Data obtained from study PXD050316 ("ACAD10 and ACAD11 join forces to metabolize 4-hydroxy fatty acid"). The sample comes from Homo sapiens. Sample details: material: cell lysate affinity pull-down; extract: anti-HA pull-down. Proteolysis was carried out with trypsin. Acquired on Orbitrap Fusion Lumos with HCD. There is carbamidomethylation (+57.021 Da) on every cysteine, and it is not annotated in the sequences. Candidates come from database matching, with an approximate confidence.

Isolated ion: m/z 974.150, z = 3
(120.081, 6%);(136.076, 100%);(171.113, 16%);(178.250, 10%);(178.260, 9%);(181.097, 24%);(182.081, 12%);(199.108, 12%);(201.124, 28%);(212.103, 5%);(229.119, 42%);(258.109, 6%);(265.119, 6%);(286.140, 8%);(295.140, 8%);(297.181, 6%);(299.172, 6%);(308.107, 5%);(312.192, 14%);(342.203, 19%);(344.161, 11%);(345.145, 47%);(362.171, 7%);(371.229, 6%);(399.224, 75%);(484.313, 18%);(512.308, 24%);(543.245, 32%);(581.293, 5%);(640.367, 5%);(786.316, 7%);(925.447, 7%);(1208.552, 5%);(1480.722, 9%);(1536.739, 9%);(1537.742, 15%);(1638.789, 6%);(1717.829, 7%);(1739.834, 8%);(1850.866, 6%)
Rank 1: DLLGIQTTGPLELLQFDHGQSNPTYY [0.90]
Mods: none
Molecular formula: C132H198N32O43
Backbone bonds with an ion: 8 of 25
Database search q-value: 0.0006
Protein: Acyl-CoA dehydrogenase family member 10 (ACAD10, Q6JQN1)
Protein positions: 276-301
Neutral mass: 2919.428 Da
Cleavage: one end was not made by the enzyme
Interpreted peaks:
mz,ion
182.081,y1
345.145,y2
543.245,y4
229.119,b2
342.203,b3
399.224,b4
512.308,b5
640.367,b6
201.124,a2
371.229,a4
484.313,a5
171.113,LG internal
181.097,PT-H2O internal
199.108,PT internal
212.103,NP internal
265.119,TY internal
299.172,GIQ internal
344.161,PTY-H2O internal
362.171,PTY internal
120.081,F immonium
136.076,Y immonium